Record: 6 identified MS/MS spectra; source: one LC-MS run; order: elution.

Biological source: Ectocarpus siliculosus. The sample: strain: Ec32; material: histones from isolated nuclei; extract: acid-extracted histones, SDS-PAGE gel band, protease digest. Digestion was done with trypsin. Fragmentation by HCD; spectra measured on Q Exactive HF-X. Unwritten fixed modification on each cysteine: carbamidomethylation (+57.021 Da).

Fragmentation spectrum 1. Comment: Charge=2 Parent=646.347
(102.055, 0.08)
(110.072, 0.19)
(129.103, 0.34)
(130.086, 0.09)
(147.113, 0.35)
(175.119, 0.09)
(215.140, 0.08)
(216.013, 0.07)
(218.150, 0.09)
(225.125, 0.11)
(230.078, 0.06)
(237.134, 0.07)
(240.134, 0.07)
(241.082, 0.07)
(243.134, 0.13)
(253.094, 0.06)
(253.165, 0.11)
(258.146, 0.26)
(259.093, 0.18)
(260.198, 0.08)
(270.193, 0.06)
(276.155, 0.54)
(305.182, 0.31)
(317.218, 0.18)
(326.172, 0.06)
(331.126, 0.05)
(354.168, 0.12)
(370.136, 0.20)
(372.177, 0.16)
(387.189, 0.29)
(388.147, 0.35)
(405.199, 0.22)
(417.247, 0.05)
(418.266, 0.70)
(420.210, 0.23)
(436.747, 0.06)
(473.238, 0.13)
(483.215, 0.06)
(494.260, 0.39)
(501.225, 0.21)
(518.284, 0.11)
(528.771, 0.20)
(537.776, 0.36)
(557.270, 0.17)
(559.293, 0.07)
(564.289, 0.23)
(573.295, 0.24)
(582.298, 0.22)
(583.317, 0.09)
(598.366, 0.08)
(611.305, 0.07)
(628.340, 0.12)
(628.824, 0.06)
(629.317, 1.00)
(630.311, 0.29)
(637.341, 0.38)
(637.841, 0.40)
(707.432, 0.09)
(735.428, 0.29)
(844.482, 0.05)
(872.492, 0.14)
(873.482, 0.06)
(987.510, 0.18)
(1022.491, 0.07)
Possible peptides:
1. LRAGISHHDSAK (confidence 99%)
Monoisotopic mass: 1290.6793 Da
Ions assigned: 147.113 -> y1, 218.150 -> y2, 305.182 -> y3, 420.210 -> y4, 557.270 -> y5, 270.193 -> b2, 598.366 -> b6, 735.428 -> b7, 872.492 -> b8, 436.747 -> b8²⁺, 987.510 -> b9, 494.260 -> b9²⁺, 537.776 -> b10²⁺, 573.295 -> b11²⁺, 129.103 -> y1-H2O, 130.086 -> y1-NH3, 253.165 -> b2-NH3, 528.771 -> b10-H2O²⁺, 564.289 -> b11-H2O²⁺, 707.432 -> a7, 637.341 -> parent-H2O²⁺, 240.134 -> internal GIS-H2O, 258.146 -> internal GIS, 110.072 -> immonium H, 637.841 -> parent-H2O²⁺ 13C

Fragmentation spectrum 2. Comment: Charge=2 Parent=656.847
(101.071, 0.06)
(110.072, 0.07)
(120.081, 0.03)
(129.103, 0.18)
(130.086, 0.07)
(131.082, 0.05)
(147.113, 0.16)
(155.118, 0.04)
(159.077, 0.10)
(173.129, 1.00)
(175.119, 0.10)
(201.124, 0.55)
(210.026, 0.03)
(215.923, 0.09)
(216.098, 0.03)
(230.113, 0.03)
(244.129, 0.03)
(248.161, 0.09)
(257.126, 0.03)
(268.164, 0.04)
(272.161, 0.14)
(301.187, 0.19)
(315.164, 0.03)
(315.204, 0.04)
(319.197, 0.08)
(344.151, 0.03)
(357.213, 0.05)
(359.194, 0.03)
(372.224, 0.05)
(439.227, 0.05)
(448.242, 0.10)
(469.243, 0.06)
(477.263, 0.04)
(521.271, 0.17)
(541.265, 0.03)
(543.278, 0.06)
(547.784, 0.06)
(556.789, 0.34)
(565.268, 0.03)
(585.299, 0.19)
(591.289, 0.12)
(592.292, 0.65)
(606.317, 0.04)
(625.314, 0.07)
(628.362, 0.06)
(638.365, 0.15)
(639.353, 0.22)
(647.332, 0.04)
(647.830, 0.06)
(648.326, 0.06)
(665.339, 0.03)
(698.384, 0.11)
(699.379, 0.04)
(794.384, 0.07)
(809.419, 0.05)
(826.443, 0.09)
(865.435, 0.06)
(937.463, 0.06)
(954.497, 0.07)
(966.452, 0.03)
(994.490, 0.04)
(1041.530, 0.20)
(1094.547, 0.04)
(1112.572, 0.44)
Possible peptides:
1. TVASQQLHEATK (confidence 99%)
Monoisotopic mass: 1311.6783 Da
Ions assigned: 147.113 -> y1, 248.161 -> y2, 319.197 -> y3, 448.242 -> y4, 585.299 -> y5, 698.384 -> y6, 826.443 -> y7, 954.497 -> y8, 1041.530 -> y9, 521.271 -> y9²⁺, 1112.572 -> y10, 556.789 -> y10²⁺, 606.317 -> y11²⁺, 201.124 -> b2, 272.161 -> b3, 359.194 -> b4, 994.490 -> b9, 129.103 -> y1-H2O, 130.086 -> y1-NH3, 301.187 -> y3-H2O, 809.419 -> y7-NH3, 547.784 -> y10-H2O²⁺, 469.243 -> b5-H2O, 173.129 -> a2, 131.082 -> internal AS-CO, 159.077 -> internal AS, 216.098 -> internal SQ, 257.126 -> internal QQ, 101.071 -> immonium Q, 110.072 -> immonium H

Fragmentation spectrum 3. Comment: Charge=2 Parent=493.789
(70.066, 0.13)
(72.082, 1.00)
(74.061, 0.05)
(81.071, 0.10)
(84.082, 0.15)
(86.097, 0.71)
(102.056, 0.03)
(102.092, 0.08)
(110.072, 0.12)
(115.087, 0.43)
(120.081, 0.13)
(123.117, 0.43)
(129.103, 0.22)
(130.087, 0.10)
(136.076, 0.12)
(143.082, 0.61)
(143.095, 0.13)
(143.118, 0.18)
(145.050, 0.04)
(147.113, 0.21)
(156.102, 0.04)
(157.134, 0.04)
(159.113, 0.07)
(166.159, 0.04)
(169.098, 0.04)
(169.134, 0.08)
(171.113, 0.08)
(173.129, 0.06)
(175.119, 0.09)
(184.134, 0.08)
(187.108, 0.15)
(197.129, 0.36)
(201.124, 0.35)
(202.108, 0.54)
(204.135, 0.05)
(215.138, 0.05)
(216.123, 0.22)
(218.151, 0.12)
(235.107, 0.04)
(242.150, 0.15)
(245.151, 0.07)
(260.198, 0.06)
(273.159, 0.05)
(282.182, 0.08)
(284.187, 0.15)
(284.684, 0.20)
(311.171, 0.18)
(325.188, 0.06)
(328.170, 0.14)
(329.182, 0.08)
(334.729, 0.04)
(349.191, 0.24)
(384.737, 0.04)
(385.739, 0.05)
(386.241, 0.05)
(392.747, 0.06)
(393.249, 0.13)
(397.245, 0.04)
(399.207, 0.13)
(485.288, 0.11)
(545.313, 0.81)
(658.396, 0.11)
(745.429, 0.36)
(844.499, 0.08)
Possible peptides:
1. AAVSIPVMAK (confidence 99%)
Monoisotopic mass: 985.5630 Da
Ions assigned: 147.113 -> y1, 218.151 -> y2, 349.191 -> y3, 545.313 -> y5, 273.159 -> y5²⁺, 658.396 -> y6, 745.429 -> y7, 844.499 -> y8, 143.082 -> b2, 242.150 -> b3, 329.182 -> b4, 129.103 -> y1-H2O, 130.087 -> y1-NH3, 201.124 -> y2-NH3, 311.171 -> b4-H2O, 115.087 -> a2, 143.118 -> internal AV-CO, 159.113 -> internal VS-CO, 169.098 -> internal VS-H2O, 169.134 -> internal PV-CO, 171.113 -> internal AV, 187.108 -> internal VS, 197.129 -> internal PV, 328.170 -> internal PVM, 397.245 -> internal VSIP, 399.207 -> internal PVMA, 70.066 -> immonium P, 72.082 -> immonium V, 84.082 -> immonium K-NH3, 86.097 -> immonium L/I

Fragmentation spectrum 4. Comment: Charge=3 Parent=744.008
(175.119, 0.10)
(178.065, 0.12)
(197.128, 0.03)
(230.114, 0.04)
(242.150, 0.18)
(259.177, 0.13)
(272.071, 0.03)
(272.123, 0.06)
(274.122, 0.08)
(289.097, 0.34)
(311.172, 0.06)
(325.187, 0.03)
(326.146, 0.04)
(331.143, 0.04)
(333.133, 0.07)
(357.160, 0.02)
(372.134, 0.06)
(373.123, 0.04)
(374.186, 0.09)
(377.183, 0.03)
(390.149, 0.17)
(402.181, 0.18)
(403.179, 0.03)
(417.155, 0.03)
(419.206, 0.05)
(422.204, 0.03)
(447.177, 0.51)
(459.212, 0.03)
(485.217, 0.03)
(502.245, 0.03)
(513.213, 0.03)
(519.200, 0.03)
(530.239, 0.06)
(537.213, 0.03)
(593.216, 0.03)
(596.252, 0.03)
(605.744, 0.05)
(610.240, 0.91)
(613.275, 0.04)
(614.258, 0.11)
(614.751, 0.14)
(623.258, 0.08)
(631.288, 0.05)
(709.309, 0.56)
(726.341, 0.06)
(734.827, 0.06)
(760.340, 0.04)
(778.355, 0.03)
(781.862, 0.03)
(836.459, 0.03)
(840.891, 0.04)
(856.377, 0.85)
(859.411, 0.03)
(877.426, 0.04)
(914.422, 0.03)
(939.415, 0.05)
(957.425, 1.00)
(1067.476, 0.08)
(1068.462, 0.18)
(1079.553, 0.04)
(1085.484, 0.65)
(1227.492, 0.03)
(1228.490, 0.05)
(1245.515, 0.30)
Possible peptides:
1. AAEMFTQGADEGADAAEYVKR (confidence 90%)
Monoisotopic mass: 2229.0008 Da
Ions assigned: 175.119 -> y1, 836.459 -> y7, 1079.553 -> y10, 726.341 -> y14²⁺, 840.891 -> y16²⁺, 914.422 -> y17²⁺, 272.123 -> b3, 781.862 -> y15-NH3²⁺

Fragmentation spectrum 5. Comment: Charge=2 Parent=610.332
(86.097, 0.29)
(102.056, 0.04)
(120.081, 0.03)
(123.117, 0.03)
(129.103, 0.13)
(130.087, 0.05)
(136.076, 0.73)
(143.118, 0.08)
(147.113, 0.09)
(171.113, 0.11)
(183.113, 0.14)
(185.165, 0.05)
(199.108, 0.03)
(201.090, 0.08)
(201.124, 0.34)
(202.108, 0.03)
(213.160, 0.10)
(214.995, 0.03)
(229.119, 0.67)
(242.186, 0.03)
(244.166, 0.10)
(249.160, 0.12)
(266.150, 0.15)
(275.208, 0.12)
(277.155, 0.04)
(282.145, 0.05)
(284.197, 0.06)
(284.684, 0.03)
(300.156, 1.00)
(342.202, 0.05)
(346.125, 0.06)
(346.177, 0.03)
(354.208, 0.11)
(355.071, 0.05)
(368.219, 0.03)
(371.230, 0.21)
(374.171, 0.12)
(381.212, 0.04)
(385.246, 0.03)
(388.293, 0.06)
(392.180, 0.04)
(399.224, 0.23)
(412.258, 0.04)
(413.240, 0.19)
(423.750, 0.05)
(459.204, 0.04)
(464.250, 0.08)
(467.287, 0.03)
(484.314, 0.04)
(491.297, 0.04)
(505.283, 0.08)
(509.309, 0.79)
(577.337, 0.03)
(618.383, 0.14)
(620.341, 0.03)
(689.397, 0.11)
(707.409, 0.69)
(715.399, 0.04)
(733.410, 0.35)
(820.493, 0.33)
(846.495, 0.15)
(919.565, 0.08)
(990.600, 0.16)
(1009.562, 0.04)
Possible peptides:
1. (-17.03)-QVYLDTEIKK (confidence 99%)
Monoisotopic mass: 1218.6496 Da
Ions assigned: 147.113 -> y1, 275.208 -> y2, 388.293 -> y3, 618.383 -> y5, 733.410 -> y6, 846.495 -> y7, 423.750 -> y7²⁺, 1009.562 -> y8, 505.283 -> y8²⁺, 374.171 -> b3, 129.103 -> y1-H2O, 130.087 -> y1-NH3, 715.399 -> y6-H2O, 183.113 -> a2, 346.177 -> a3, 346.125 -> internal DTE, 371.230 -> internal EIK, 392.180 -> internal YLD, 86.097 -> immonium L/I, 102.056 -> immonium E, 136.076 -> immonium Y

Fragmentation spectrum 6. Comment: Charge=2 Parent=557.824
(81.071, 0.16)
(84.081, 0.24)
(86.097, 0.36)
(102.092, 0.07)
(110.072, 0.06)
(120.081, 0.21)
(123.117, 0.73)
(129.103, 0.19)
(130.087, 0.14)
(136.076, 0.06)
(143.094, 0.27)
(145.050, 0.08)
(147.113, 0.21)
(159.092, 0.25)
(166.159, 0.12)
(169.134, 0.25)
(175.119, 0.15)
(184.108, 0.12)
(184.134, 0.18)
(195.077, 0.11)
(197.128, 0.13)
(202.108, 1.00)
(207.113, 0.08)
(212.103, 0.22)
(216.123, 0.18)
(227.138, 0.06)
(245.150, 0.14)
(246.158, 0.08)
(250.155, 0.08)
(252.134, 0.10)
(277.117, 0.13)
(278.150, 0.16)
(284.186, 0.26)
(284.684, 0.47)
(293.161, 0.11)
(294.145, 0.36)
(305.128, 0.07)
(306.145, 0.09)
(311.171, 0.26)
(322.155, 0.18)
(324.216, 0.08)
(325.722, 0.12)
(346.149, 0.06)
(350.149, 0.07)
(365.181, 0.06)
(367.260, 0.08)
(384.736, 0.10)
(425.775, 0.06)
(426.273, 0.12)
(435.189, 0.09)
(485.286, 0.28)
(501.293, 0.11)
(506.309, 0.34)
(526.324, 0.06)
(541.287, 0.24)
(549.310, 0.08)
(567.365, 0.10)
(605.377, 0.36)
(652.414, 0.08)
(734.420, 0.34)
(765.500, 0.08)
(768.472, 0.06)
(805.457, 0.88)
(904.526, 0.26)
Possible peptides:
1. WYIHIAAIK (confidence 90%)
Monoisotopic mass: 1113.6335 Da
Ions assigned: 147.113 -> y1, 652.414 -> y6, 765.500 -> y7, 350.149 -> b2, 129.103 -> y1-H2O, 130.087 -> y1-NH3, 322.155 -> a2, 549.310 -> parent-NH3²⁺, 84.081 -> immonium K-NH3, 86.097 -> immonium L/I, 110.072 -> immonium H, 136.076 -> immonium Y, 159.092 -> immonium W
Further peaks fit a co-eluting peptide: NPVAEVFIAR, charge 2, m/z 558.31; its peaks: 175.119 -> y1, 212.103 -> b2, 246.158 -> y2, 311.171 -> b3, 506.309 -> y4, 605.377 -> y5, 734.420 -> y6, 805.457 -> y7, 904.526 -> y8